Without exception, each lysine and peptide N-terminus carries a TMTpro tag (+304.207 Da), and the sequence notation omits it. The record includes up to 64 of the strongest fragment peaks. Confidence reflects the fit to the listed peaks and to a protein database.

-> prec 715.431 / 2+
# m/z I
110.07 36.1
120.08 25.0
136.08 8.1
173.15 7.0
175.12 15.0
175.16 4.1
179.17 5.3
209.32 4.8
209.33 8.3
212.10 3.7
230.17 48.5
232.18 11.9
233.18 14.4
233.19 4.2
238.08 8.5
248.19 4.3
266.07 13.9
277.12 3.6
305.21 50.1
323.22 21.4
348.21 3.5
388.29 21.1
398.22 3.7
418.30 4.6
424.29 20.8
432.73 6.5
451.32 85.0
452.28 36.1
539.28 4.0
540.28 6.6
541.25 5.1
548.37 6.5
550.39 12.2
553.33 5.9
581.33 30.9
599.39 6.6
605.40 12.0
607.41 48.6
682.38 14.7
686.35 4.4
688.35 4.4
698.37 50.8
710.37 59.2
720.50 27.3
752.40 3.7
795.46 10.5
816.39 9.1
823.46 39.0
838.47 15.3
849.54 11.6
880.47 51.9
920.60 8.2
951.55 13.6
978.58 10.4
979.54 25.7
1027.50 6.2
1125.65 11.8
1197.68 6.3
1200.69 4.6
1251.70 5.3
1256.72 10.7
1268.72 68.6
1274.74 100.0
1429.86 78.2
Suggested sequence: FEELGVK
Estimated confidence: near certain
Modified residues: only the fixed ones
Theoretical neutral mass: 1428.8474 Da
Observed mass: 1428.847 Da
Residues the ladder does not order: none
Peak annotations: y1 (451.32), y2 (550.39), y3 (607.41), y4 (720.50), y5 (849.54), y6 (978.58), b1 (452.28), b2 (581.33), b3 (710.37), b4 (823.46), b5 (880.47), b6 (979.54), a1 (424.29), a2 (553.33), a3 (682.38), a4 (795.46), a6 (951.55), prec (1429.86), imm(F) (120.08), cleaved tag (305.21)

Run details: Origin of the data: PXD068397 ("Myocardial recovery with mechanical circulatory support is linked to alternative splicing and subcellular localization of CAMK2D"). The material is from Homo sapiens. The enzyme used for digestion was trypsin. MS instrument: Q Exactive HF-X. Fragment m/z values are singly charged equivalents where a charge could be assigned, and as recorded otherwise.